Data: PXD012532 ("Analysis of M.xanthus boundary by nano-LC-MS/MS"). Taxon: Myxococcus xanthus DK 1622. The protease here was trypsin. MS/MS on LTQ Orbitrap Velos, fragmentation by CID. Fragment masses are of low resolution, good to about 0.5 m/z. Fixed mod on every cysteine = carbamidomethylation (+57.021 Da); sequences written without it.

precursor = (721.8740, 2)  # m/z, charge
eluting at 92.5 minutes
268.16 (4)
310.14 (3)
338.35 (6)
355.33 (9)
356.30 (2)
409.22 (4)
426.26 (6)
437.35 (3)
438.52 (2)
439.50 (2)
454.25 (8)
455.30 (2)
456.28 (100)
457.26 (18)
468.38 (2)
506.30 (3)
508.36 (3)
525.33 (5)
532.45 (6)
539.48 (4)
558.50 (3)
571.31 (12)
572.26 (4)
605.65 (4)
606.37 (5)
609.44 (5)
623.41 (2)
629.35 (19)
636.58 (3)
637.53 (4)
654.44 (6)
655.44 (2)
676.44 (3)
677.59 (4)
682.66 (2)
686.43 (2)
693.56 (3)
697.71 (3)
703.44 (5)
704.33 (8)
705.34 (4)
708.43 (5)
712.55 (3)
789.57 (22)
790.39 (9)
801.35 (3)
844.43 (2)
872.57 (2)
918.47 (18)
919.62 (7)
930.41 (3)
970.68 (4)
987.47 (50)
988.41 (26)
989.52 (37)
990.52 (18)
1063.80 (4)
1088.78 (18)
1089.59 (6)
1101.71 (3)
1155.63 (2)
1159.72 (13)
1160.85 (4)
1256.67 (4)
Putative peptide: WPAVAEAFDPALR (confident)
Modified residues: none; Calculated monoisotopic mass: 1441.7354 Da; Precursor error: -1.4 ppm; Backbone bonds with an ion: 9 of 12; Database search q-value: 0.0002; Protein's organism: Myxococcus xanthus; Observed mass: 1441.733 Da
Fragment ions: b3 = 355.33 | b3+i = 356.30 | a4 = 426.26 | b4 = 454.25 | b4+i = 455.30 | y4 = 456.28 | y4+i = 457.26 | b5 = 525.33 | y5 = 571.31 | y5+i = 572.26 | b6 = 654.44 | b6+i = 655.44 | y7 = 789.57 | y7+i = 790.39 | a8 = 844.43 | b8 = 872.57 | y8 = 918.47 | y8+i = 919.62 | b9 = 987.47 | b9+i = 988.41 | y9 = 989.52 | y9+i = 990.52 | y10 = 1088.78 | y10+i = 1089.59 | b11 = 1155.63 | y11 = 1159.72 | y11+i = 1160.85 | y12 = 1256.67